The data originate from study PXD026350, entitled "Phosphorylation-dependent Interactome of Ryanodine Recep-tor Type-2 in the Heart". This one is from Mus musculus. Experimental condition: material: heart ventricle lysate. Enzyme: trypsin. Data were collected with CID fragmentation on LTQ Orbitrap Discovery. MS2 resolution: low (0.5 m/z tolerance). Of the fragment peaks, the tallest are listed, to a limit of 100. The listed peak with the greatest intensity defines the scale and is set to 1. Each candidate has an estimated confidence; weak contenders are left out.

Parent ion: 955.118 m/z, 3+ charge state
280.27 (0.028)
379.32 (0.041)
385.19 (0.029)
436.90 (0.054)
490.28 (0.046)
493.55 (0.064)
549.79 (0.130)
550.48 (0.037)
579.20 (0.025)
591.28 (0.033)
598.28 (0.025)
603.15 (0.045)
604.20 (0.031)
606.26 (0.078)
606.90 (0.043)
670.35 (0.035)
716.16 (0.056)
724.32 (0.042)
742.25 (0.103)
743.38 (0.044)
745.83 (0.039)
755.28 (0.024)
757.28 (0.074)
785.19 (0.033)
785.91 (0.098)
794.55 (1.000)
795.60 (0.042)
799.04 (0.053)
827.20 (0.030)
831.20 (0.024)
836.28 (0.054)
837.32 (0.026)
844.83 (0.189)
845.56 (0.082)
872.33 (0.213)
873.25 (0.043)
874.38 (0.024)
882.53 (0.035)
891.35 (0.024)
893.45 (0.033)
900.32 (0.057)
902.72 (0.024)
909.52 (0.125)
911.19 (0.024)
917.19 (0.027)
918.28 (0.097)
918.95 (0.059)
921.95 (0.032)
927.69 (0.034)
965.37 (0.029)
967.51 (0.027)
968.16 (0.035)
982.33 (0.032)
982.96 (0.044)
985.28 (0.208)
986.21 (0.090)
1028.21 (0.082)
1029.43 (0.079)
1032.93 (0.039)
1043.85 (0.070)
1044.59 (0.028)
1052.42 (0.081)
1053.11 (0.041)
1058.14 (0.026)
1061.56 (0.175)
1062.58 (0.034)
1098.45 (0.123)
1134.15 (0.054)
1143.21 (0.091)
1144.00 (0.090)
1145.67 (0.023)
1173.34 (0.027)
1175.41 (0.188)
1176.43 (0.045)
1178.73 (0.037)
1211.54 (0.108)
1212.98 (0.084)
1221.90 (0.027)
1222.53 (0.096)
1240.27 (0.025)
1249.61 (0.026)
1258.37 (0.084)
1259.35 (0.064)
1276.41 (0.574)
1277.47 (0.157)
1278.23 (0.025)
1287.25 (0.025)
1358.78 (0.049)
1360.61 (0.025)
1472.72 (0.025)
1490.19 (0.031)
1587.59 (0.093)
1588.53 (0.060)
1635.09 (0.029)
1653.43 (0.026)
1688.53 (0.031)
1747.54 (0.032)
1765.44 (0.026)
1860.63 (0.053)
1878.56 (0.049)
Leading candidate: KYESAYGTQFTPC[Trioxidation]QLLLDHANNSSK
How sure: highly likely, 90%
Intensity explained: 65%
Source protein: Trifunctional enzyme subunit alpha, mitochondrial (Hadha, Q8BMS1)
Location: 735-759
Precursor neutral mass: 2862.332 Da
Stretches of unproven order: K1-E3, S4-A5, L17-D18, H19-K25
Matched peaks: y10++ 549.79; b5+ 579.20; y6-NH3+ 603.15; y12++ 670.35; b6+ 742.25; b6+ 13C 743.38; y13++ 745.83; y7+ 757.28; y21+++ or y14-NH3++ 785.91; y14++ 794.55; y15++ 844.83; y8+ or a8+ 872.33; b8+ 900.32; y16-H2O++ 909.52; y16++ 918.28; y17++ 982.33; y9+ 985.28; y9+ 13C 986.21; b9+ 1028.21; y18++ 1032.93; y19-H2O++ 1052.42; y19++ 1061.56; y10+ 1098.45; y20++ 1143.21; b10+ 1175.41; b10+ 13C 1176.43; y11+ 1211.54; y22-H2O++ 1212.98; y22++ 1222.53; b11-H2O+ 1258.37; b11+ 1276.41; b11+ 13C 1277.47; y14+ 1587.59; y14+ 13C 1588.53